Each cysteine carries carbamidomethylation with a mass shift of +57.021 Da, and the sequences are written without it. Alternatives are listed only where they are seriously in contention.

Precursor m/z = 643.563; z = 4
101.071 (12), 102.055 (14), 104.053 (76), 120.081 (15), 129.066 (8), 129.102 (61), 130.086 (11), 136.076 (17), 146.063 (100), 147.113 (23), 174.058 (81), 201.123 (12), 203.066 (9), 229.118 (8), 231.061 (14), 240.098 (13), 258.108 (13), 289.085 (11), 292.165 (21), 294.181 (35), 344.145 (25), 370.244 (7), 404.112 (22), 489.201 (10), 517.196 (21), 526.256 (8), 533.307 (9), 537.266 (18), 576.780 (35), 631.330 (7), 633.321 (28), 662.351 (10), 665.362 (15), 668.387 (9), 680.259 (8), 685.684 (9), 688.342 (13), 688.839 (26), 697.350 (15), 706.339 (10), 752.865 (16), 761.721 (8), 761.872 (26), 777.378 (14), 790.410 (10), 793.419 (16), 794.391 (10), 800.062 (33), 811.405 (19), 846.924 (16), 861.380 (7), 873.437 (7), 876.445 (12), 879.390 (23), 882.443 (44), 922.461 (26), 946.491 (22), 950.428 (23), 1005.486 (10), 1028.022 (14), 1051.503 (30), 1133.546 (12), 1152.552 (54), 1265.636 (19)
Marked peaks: imm(Q) = 101.071 | imm(E) = 102.055 | imm(M) = 104.053 | imm(F) = 120.081 | y1-H2O = 129.102 | y1-NH3 = 130.086 | imm(Y) = 136.076 | a1 = 146.063 | y1 = 147.113 | b1 = 174.058 | int DI-CO = 201.123 | int DD-CO = 203.066 | int DI = 229.118 | int DD = 231.061 | int EQ-H2O = 240.098 | int EQ = 258.108 | b2 = 289.085 | int YK = 292.165 | y2 = 294.181 | int DDI = 344.145 | int KAAV = 370.244 | b3 = 404.112 | a4 = 489.201 | b4 = 517.196 | y8++ = 526.256 | y4 = 537.266 | y9++ = 576.780 | y16+++ = 631.330 | y10++ = 633.321 | y5 = 665.362 | b5 = 680.259 | y17+++ = 685.684 | y11-H2O++ = 688.342 | y11-NH3++ = 688.839 | y11++ = 697.350 | y12-H2O++ = 752.865 | y19+++ = 761.721 | y12++ = 761.872 | y6 = 793.419 | y20+++ = 800.062 | y13++ = 811.405 | y14++ = 846.924 | b7-H2O = 861.380 | y15-H2O++ = 873.437 | b7 = 879.390 | y15++ = 882.443 | y7 = 922.461 | y16++ = 946.491 | b8 = 950.428 | y17++ = 1028.022 | y8 = 1051.503 | y9 = 1152.552 | y10 = 1265.636
Peptide call: (+42.01)-MDDIYKAAVEQLTEEQKNEFK [near certain]
Mods: acetylation on the N-terminus
Molecular formula: C112H175N27O40S
Monoisotopic mass: 2570.2210 Da
Share of listed intensity explained: 91%
Cleavages seen: 19 of 20
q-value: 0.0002
Organism: Homo sapiens
Neutral mass: 2570.223 Da
Order not shown by the fragments: N18-E19

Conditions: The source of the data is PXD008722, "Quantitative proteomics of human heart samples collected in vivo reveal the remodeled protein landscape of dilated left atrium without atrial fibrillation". The sample was taken from Homo sapiens. Sample conditions: material: right atrium biopsy; clinical group: mitral valve regurgitation; fraction: 7. Digestion of the proteins employed trypsin. These are HCD spectra acquired on Q Exactive.